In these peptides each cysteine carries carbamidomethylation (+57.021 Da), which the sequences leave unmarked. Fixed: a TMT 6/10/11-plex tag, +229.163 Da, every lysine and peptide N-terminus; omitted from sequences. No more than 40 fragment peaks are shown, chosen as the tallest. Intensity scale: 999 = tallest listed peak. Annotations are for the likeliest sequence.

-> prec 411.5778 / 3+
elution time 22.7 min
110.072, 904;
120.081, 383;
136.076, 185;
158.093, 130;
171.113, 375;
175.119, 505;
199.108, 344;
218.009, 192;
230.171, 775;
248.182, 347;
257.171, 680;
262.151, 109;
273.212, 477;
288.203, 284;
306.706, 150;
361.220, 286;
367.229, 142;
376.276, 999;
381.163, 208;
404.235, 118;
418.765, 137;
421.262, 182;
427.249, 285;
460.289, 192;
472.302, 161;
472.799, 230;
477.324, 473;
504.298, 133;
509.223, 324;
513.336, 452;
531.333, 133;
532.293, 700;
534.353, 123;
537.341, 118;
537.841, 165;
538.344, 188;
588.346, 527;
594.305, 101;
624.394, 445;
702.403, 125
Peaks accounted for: 175.12 [y1] | 262.15 [y2] | 361.22 [y3] | 460.29 [y4] | 588.35 [y6] | 404.24 [b2] | 532.29 [b3] | 702.40 [b5] | 158.09 [y1-NH3] | 504.30 [a3] | 230.17 [tag ion]
Likeliest peptide: SSQIGAVVSR (prob. 99%)
Modifications: only the fixed ones
Molecular formula: C49[13C]4H94N15[15N]O17
Precursor mass error: +2.3 ppm
Backbone bonds with an ion: 8 of 9
Protein's organism: Rattus norvegicus

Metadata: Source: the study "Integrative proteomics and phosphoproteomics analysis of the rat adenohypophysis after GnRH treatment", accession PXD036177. Biological source: Rattus norvegicus. Conditions of this sample: material: adenohypophysis; multiplexed conditions: negative control and GnRH (gonadorelin) treated. Digestion: trypsin. Mass spectrometer: Q Exactive HF. Fragmentation method: HCD.